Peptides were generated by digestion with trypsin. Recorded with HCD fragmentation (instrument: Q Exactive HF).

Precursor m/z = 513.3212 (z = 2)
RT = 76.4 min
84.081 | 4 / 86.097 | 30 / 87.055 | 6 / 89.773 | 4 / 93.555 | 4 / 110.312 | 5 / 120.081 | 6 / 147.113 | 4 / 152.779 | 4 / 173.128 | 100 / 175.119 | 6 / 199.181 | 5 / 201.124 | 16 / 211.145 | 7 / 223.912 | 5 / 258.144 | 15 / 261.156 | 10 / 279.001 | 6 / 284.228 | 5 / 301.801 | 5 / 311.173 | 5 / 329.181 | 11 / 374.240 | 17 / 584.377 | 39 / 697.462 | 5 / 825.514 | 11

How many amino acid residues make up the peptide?
It contains 11 residues.

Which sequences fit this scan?
SLGAIPILGGK
Certainty: 0.99

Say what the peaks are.
84.08,imm(K-NH3)
86.10,imm(L/I)
147.11,y1
173.13,a2
201.12,b2
211.15,internal-IP
258.14,b3
261.16,y3
311.17,b4-H2O
329.18,b4
374.24,y4
584.38,y6
697.46,y7
825.51,y9

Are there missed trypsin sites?
Missed sites: 0.